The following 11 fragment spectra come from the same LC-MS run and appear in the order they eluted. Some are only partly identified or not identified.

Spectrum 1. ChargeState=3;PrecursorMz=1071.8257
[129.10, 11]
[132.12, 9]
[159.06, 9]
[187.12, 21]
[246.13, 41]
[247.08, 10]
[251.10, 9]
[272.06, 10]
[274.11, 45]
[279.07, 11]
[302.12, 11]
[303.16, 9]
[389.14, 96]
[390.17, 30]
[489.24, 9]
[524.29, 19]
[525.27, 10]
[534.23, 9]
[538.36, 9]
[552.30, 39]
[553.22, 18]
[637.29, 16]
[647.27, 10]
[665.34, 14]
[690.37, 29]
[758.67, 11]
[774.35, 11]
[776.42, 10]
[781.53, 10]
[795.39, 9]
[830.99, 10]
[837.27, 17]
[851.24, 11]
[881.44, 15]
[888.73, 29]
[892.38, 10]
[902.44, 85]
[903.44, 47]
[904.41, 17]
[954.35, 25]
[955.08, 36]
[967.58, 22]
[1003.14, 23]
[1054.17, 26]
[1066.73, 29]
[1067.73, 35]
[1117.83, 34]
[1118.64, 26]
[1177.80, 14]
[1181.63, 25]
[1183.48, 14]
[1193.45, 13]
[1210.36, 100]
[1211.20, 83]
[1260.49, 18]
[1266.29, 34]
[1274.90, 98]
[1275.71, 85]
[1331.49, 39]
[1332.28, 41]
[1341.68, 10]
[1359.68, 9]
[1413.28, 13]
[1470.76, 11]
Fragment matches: 489.24 [y4], 690.37 [y6 +SN], 902.44 [y8 +PD], 1359.68 [y12], 781.53 [y14++ +N[+0.9840]S], 830.99 [y15++ +V], 881.44 [y16++ +T], 967.58 [y18++ +TA], 1003.14 [y19++ +A], 1067.73 [y20++ +E], 1117.83 [y21++ +T], 1210.36 [y23++ +GQ], 1274.90 [y24++ +E], 1331.49 [y25++ +I], 1413.28 [y26++ +Y], 1470.76 [y27++ +D], 274.11 [b2 +SW], 389.14 [b3 +D], 552.30 [b4 +Y], 665.34 [b5 +I], 851.24 [b7 +EG], 129.10 [y1-H2O], 1341.68 [y12-H2O], 534.23 [b4-H2O], 647.27 [b5-H2O], 776.42 [b6-H2O], 246.13 [a2], 637.29 [a5], 159.06 [imm. W], 390.17 [b3 isotope], 553.22 [b4 isotope], 903.44 [y8 isotope]
Candidate: SWDYIEGQTEATATVN[+0.9840]SESQIPDSNGERK 60%; or SWDYIEGQTEATATVNSESQ[+0.9840]IPDSNGERK 25%; or SWDYIEGQTEATATVNSESQIPDSN[+0.9840]GERK 10%
The fragments leave the site open.
Protein's organism: Mus musculus

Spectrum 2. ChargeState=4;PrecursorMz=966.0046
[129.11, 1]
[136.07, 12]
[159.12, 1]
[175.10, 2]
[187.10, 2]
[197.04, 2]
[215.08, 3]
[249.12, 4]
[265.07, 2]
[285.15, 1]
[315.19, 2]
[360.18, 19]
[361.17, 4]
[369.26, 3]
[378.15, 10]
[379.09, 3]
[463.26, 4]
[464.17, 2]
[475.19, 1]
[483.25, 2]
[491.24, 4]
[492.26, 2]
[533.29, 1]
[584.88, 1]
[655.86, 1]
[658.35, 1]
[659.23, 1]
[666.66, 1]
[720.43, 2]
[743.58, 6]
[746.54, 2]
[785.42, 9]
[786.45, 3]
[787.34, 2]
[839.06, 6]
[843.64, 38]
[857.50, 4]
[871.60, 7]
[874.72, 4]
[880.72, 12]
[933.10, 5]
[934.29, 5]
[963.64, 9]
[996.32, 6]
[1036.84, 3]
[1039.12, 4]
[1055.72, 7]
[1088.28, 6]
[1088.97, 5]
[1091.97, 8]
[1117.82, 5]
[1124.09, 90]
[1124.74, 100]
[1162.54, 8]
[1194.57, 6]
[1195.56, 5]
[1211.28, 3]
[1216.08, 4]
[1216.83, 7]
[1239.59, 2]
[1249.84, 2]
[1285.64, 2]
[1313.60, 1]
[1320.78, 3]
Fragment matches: 175.10 [y1 +R], 1194.57 [y12], 743.58 [y15++ +PGH], 843.64 [y17++ +LS], 880.72 [y26+++], 963.64 [y28+++ +TF], 1124.09 [y33+++], 1216.08 [y35+++ +YI], 1249.84 [y36+++ +T], 215.08 [b2 +IT], 378.15 [b3 +Y], 491.24 [b4 +I], 360.18 [b3-H2O], 857.50 [b8-NH3], 187.10 [a2], 463.26 [a4], 136.07 [imm. Y], 361.17 [b3-H2O isotope], 379.09 [b3 isotope], 1195.56 [y12 isotope]
Candidate: ITYIPGTQVTFPPRPYNAASLSPGHPTHLAAAASAER isolated at M+1 95%
Share of listed intensity explained: 50%
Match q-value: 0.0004
Protein's organism: Mus musculus
Stretches of unproven order: P5-V9, T10-F11, P12-S20, L21-S22, P23-H25, P26-E36

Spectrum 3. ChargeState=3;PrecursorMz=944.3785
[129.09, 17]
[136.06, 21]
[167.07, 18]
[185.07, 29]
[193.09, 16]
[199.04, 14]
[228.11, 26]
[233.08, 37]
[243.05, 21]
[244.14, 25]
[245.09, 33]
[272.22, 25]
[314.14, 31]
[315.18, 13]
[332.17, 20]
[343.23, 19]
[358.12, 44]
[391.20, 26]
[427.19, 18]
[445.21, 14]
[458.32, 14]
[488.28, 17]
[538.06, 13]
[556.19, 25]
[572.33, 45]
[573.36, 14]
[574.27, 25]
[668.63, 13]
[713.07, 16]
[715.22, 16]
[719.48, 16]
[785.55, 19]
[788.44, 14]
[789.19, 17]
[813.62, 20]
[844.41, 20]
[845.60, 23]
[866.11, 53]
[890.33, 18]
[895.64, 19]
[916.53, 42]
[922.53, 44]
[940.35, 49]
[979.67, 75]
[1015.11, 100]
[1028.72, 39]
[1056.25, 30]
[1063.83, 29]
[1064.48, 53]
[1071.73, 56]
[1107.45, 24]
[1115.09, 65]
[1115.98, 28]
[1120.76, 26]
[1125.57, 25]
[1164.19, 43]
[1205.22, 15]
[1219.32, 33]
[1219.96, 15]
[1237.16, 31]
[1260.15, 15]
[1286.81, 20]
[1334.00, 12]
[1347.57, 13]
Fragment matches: 332.17 [y3 +NAK], 488.28 [y4 +R], 1028.72 [y16++], 1063.83 [y17++ +A], 1120.76 [y18++ +L], 1164.19 [y19++ +S], 890.33 [b8], 1219.32 [b11 +LSE], 129.09 [y1-H2O], 314.14 [y3-H2O], 1107.45 [y9-H3PO4], 866.11 [y14-H3PO4++], 922.53 [y15-H3PO4++], 979.67 [y16-H3PO4++], 1015.11 [y17-H3PO4++], 1071.73 [y18-H3PO4++], 1115.09 [y19-H3PO4++], 1237.16 [y21-H3PO4++], 243.05 [b2-H2O], 358.12 [b3-H2O], 574.27 [b5-H2O], 1334.00 [b22-H2O++], 233.08 [a2], 895.64 [b15++ or y22-H2O+++], 136.06 [imm. Y]
Candidate: EMDESLANLSEDEYYS[+79.9663]EEERNAK 55%; or EMDESLANLS[+79.9663]EDEYYSEEERNAK 35%
The fragments leave the site open.
Protein's organism: Mus musculus

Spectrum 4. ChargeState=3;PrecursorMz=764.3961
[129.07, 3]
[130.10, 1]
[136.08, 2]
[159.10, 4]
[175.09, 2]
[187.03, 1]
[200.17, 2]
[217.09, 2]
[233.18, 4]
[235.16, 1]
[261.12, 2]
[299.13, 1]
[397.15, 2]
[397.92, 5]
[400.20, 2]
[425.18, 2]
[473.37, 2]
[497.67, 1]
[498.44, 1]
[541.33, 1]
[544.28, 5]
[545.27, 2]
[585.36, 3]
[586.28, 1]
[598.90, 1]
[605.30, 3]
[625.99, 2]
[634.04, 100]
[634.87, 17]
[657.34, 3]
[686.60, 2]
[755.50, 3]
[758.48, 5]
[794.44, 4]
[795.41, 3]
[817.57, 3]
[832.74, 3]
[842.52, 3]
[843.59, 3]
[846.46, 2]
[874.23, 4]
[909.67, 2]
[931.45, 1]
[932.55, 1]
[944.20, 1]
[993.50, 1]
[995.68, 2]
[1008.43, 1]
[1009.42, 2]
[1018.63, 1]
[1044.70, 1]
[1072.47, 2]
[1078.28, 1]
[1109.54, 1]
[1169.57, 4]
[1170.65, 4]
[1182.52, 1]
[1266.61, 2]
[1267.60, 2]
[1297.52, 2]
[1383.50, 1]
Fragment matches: 544.28 [y5], 657.34 [y6 +L], 794.44 [y7 +H], 1109.54 [y10 +DSI], 605.30 [b5], 846.46 [b7 +LQ], 817.57 [b14++], 874.23 [b15++ +L], 909.67 [b16++ +A], 545.27 [y5 isotope]
Candidate: SRVFDLQFSTDSIHLASPNR isolated at M+1 90%
Share of listed intensity explained: 12%
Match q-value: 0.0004
Protein's organism: Mus musculus
Stretches of unproven order: S1-D5, L6-Q7, F8-T10, D11-I13, S17-R20

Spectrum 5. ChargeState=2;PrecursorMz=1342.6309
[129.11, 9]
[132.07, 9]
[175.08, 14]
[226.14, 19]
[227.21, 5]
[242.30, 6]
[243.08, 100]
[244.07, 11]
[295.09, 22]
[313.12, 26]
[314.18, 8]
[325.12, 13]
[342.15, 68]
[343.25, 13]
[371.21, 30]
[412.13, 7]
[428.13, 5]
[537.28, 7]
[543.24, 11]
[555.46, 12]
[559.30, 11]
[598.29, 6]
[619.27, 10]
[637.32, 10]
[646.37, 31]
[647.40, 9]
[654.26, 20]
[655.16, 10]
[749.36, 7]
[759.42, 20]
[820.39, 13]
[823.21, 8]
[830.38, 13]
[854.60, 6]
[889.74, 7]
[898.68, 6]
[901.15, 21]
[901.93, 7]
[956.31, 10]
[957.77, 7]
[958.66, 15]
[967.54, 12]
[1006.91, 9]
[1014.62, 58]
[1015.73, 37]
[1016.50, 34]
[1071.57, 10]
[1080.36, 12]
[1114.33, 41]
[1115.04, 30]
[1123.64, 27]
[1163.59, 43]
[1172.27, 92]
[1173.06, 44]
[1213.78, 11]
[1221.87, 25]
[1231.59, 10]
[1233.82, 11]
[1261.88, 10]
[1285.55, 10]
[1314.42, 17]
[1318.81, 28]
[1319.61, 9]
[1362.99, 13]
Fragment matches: 175.08 [y1 +R], 371.21 [y3 +PV], 559.30 [y5 +ST], 646.37 [y6 +S], 759.42 [y7 +L], 830.38 [y8 +A], 1014.62 [y10 +PS], 967.54 [y18++], 1123.64 [y21++ +SQP], 1172.27 [y22++ +P], 1285.55 [y24++ +QV], 243.08 [b2 +NQ], 342.15 [b3 +V], 654.26 [b6 +PSQ], 1006.91 [y19-H2O++], 226.14 [b2-NH3], 325.12 [b3-NH3], 637.32 [b6-NH3], 820.39 [b8-H2O], 647.40 [y6 isotope], 655.16 [b6 isotope], 1015.73 [y10 isotope]
Candidate: NQVPSQPSTSTFQTS[+79.9663]PSALSSTPVR 75%; or NQVPSQPS[+79.9663]TSTFQTSPSALSSTPVR 10%; or NQVPSQPSTS[+79.9663]TFQTSPSALSSTPVR 5%
The fragments leave the site open.
Protein's organism: Mus musculus

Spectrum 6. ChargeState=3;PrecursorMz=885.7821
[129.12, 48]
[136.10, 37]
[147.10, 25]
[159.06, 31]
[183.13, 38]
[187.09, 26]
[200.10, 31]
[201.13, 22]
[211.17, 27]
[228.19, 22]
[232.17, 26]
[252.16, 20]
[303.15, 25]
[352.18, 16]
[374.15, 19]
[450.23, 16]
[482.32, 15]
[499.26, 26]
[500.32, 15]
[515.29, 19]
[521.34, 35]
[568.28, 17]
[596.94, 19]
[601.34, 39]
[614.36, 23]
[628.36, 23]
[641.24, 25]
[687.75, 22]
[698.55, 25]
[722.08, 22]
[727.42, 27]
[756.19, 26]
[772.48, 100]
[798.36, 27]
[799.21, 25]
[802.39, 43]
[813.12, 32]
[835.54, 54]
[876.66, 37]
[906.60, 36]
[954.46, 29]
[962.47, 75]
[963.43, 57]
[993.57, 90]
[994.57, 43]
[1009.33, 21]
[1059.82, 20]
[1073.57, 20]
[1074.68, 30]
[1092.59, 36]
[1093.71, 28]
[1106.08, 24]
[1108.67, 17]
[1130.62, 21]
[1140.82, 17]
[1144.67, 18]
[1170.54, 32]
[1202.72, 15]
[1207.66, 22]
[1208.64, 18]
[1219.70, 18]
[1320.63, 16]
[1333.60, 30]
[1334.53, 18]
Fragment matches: 147.10 [y1 +K], 303.15 [y3 +GV], 450.23 [y4 +F], 521.34 [y5 +A], 835.54 [y8 +SQV], 906.60 [y9 +A], 993.57 [y10 +S], 1092.59 [y11 +V], 1207.66 [y12 +D], 1320.63 [y13 +L], 798.36 [y16++ +ATC], 352.18 [b3 +TLH], 515.29 [b4 +Y], 614.36 [b5 +V], 962.47 [b8 +YGQ], 1130.62 [b10 +PA], 129.12 [y1-H2O], 228.19 [y2-H2O], 187.09 [a2], 136.10 [imm. Y], 963.43 [b8 isotope], 994.57 [y10 isotope], 1093.71 [y11 isotope], 1208.64 [y12 isotope]
Candidate: TLHYVYGQPATCLDVSASQVAFGVK isolated at M+1 99%
Share of listed intensity explained: 43%
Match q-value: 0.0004
Protein's organism: Mus musculus
Stretches of unproven order: T1-H3, Y6-Q8, T11-C12, S18-V20, G23-V24

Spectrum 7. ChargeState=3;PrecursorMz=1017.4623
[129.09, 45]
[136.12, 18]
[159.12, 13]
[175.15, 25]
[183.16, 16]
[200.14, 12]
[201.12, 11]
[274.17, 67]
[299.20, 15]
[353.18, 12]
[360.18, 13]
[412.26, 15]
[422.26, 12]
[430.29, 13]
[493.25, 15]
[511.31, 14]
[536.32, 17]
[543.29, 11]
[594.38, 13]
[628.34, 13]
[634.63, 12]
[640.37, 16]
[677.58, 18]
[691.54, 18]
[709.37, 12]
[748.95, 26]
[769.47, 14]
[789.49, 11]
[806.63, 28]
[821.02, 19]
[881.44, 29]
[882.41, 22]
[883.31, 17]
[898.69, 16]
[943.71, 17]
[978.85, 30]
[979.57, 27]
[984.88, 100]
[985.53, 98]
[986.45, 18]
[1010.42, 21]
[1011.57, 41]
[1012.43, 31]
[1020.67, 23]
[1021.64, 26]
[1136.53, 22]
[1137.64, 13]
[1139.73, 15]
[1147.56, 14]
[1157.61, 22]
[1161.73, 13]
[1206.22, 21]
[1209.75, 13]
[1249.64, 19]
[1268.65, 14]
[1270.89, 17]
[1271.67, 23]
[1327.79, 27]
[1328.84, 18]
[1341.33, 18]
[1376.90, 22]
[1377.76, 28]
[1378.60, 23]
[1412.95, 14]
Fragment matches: 175.15 [y1 +R], 274.17 [y2 +V], 536.32 [y4 +FD], 881.44 [y7 +TED], 1010.42 [y8 +E], 1157.61 [y9 +F], 200.14 [b2 +KA], 299.20 [b3 +V], 412.26 [b4 +L], 543.29 [b5 +M], 1139.73 [b10], 1268.65 [b11 +E], 691.54 [b12++ +L], 748.95 [b13++ +D], 806.63 [b14++ +D], 1327.79 [y22-H3PO4++], 183.16 [b2-NH3], 898.69 [b16-H3PO4++], 984.88 [precursor-H3PO4+++], 1011.57 [precursor-H2O+++]
Candidate: KAVLMIRTPEELDDS[+79.9663]DFETEDFDVR 95%
Precursor error: +0.8 ppm
Share of listed intensity explained: 38%
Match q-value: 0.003
Protein's organism: Mus musculus
Stretches of unproven order: K1-A2, I6-E10, S15-D16, T19-D21, F22-D23

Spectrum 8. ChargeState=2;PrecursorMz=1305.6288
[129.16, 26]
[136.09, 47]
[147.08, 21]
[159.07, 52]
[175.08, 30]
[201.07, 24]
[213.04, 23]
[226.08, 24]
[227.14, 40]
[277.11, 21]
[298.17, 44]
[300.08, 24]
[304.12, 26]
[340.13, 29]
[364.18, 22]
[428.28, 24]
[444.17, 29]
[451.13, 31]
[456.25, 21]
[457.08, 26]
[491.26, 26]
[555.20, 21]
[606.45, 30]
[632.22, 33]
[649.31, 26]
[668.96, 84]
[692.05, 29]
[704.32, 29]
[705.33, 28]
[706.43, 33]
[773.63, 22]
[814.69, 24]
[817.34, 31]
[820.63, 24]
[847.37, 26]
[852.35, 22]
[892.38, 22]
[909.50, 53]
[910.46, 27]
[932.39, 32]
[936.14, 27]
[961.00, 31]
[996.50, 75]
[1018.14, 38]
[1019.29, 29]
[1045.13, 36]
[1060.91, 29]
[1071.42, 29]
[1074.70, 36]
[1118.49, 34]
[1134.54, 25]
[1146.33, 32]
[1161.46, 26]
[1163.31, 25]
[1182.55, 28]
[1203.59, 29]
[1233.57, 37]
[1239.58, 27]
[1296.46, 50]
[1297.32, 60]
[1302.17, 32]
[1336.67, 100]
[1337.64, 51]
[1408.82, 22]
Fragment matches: 175.08 [y1 +R], 304.12 [y2 +E], 632.22 [y5 +SQL], 892.38 [y7 +ME], 1134.54 [y9 +NK], 1233.57 [y10 +V], 1018.14 [y17++], 1074.70 [y18++ +I], 1239.58 [y22++], 932.39 [b9], 1118.49 [b11 +SV], 444.17 [b5-H2O], 1296.46 [precursor-H2O++]
Candidate: MGSSVIDEISVEEVNKMESQLER isolated at M+1 99%
Share of listed intensity explained: 20%
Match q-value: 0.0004
Protein's organism: Mus musculus
Stretches of unproven order: G2-V5, D7-I9, S10-V11, N15-K16, M17-E18, S19-L21

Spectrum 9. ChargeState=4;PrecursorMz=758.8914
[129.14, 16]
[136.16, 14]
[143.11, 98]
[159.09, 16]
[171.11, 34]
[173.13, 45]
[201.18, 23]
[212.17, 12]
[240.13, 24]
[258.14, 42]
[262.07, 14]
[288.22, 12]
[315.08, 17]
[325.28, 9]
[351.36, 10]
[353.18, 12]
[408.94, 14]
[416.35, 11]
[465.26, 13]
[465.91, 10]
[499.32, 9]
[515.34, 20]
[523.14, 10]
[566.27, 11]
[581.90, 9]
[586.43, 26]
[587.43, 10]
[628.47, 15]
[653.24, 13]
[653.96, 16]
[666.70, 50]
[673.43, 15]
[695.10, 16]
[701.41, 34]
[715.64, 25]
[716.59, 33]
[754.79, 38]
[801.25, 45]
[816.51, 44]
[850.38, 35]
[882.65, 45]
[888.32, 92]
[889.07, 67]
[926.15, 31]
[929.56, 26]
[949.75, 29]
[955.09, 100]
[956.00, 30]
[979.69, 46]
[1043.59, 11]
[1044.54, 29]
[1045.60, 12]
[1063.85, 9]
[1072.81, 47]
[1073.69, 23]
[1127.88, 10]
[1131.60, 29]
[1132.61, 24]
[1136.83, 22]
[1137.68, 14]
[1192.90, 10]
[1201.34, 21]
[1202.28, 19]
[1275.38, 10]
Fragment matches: 288.22 [y2 +IR], 1072.81 [y8], 586.43 [y9++ +V], 159.09 [b2 +SA], 258.14 [b3 +V], 515.34 [b5 +EQ], 628.47 [b6 +L], 1131.60 [b11], 653.96 [b18+++], 240.13 [b3-H2O], 1044.54 [b10 or b19++], 1073.69 [y8 isotope], 1132.61 [b11 isotope]
Candidate: SAVEQLCLAESARPRM[+15.9949]TVEEQLERIR isolated at M+2 80%; or SAVEQLCLAESARPRM[+15.9949]TVEEQ[+0.9840]LERIR isolated at M+1 5%
Deamidation and a 13C precursor both add about 1 Da.
Protein's organism: Mus musculus

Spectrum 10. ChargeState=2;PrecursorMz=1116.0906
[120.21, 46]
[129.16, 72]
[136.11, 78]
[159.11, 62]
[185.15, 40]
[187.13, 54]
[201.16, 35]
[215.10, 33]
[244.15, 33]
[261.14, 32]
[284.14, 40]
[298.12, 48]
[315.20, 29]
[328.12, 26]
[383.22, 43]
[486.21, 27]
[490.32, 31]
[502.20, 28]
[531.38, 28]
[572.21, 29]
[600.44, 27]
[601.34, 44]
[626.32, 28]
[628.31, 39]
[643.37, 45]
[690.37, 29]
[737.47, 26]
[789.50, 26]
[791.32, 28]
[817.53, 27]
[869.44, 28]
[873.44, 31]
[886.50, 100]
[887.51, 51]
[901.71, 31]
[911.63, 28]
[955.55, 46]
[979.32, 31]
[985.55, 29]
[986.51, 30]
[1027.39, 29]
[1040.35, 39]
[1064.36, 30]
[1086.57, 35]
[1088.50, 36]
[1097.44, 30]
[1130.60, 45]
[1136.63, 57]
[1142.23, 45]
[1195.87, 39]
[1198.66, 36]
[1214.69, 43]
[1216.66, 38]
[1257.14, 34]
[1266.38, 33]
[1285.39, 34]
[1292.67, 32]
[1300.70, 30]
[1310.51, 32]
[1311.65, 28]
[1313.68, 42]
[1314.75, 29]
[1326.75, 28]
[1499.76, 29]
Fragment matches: 244.15 [y2 +PK], 789.50 [y7], 886.50 [y8 +P], 985.55 [y9 +V], 1086.57 [y10 +T], 1214.69 [y11 +Q], 1313.68 [y12 +V], 1499.76 [y13 +W], 129.16 [y1-H2O], 869.44 [y8-NH3], 383.22 [b4-NH3], 600.44 [b6-H2O], 601.34 [b6-NH3], 1326.75 [b12-H2O], 120.21 [imm. F], 159.11 [imm. W], 887.51 [y8 isotope], 1314.75 [y12 isotope]
Candidate: QLSAFAIWVQTVPLTCNNPK isolated at M+1 90%
Share of listed intensity explained: 32%
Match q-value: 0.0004
Protein's organism: Mus musculus
Stretches of unproven order: Q1-I7, L14-N18, P19-K20

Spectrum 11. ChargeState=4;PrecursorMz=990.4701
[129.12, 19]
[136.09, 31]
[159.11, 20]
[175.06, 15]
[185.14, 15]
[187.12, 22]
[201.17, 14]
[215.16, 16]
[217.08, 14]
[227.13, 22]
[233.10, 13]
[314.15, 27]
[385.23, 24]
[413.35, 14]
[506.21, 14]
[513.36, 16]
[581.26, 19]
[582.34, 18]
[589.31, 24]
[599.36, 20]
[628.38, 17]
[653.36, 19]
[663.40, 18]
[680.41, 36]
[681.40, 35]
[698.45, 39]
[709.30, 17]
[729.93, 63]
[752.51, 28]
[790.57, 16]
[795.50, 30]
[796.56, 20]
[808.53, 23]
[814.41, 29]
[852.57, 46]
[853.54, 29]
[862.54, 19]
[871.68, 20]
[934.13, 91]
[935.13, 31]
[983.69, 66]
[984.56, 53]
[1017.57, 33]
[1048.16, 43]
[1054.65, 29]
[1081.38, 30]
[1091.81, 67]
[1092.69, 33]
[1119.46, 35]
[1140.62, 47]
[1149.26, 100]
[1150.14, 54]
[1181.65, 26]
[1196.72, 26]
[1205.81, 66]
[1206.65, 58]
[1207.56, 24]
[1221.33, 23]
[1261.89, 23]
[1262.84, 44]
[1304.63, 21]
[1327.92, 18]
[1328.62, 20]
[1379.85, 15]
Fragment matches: 175.06 [y1 +R], 1119.46 [y10], 729.93 [y13++ +PLE], 852.57 [y15++ +NM], 934.13 [y16++ +Y], 983.69 [y17++ +V], 1048.16 [y18++ +E], 1091.81 [y19++ +S], 1149.26 [y20++ +D], 1205.81 [y21++ +L], 1327.92 [y23++ +ML], 215.16 [b2 +TI], 599.36 [b6], 698.45 [b7 +V], 795.50 [b8 +P], 1304.63 [b13], 1196.72 [y21-H2O++], 581.26 [b6-H2O], 680.41 [b7-H2O], 187.12 [a2], 136.09 [imm. Y]
Candidate: TIANQAVPFSACTMLLDSEVYNMPLESQGDENKSVR isolated at M+1 30%; or TIANQAVPFSACTMLLDSEVYN[+0.9840]MPLESQGDENKSVR 25%
Deamidation and a 13C precursor both add about 1 Da.

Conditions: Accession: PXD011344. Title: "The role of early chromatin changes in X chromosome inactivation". The sample material stems from Mus musculus. The study examines the order of chromatin and transcription changes during X chromosome loss of activity, induced by doxycycline-driven Xist expression in female mouse embryonic stem cells. To find HDAC3 interaction partners, anti-FLAG immunoprecipitations from endogenously 3xFLAG-tagged HDAC3 cells were compared with untagged parental cells by label-free mass spectrometry, in five replicates each. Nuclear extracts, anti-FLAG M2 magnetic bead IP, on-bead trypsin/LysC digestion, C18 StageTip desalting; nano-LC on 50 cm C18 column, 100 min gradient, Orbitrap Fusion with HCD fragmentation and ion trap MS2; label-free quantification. Conditions of this sample: strain: TX1072 female embryonic stem cell line or derived clone; material: embryonic stem cell nuclear extract; extract: anti-FLAG immunoprecipitation, on-bead digest. Proteins were subjected to digestion with trypsin. Note that the data were acquired on Orbitrap Fusion with HCD fragmentation. Fragment m/z values are accurate only to about 0.5.